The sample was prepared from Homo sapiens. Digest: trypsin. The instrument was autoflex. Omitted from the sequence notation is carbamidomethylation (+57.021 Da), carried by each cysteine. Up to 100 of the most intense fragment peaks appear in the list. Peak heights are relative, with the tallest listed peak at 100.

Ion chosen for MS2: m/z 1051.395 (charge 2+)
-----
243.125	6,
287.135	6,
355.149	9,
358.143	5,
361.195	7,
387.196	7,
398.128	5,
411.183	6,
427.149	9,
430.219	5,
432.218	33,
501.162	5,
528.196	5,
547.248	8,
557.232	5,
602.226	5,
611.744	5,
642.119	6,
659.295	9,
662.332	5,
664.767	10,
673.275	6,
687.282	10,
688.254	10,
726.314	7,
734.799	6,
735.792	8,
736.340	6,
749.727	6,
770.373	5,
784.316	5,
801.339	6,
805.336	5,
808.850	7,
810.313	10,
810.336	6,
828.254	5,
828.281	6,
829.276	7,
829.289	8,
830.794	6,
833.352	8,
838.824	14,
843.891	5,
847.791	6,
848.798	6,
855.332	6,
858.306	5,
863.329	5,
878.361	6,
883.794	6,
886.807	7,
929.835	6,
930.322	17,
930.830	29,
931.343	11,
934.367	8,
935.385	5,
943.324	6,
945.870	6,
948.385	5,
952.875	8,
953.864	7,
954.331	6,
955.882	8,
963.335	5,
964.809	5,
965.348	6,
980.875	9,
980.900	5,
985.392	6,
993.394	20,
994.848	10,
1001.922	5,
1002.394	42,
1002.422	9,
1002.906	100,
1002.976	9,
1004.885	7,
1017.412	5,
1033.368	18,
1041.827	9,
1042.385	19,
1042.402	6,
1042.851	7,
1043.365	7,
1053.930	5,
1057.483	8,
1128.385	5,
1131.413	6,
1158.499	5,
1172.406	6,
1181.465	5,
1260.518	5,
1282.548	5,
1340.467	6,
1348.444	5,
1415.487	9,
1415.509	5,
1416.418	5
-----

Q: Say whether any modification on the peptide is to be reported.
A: Yes, this peptide carries phosphorylation on T13.

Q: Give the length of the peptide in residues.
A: Residue count: 21.

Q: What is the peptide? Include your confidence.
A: LESGGGGEGGEGT[Phospho]EEEDGAER (prob. 99%)

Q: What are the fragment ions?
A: y2-NH3 at 287.135, y4 at 432.218, y5 at 547.248, a8 at 659.295, b8 at 687.282, b9-H2O at 726.314, b10 at 801.339, y7 at 805.336, y17²⁺ at 858.306, y18²⁺ at 886.807, y19²⁺ at 930.322, y19²⁺ iso1 at 930.830, y8 at 934.367, y20-H3PO4²⁺ at 945.870, y20²⁺ at 994.848, prec-H3PO4²⁺ at 1002.394, y9-H3PO4 at 1017.412, prec-H2O²⁺ at 1042.385, y10 at 1172.406, y12-H3PO4 at 1260.518, y12-H2O at 1340.467, y13 at 1415.487

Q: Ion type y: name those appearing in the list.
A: y4, y5, y7, y8, y10, y13, y17, y18, y19 and y20.

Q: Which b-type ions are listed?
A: b8 and b10.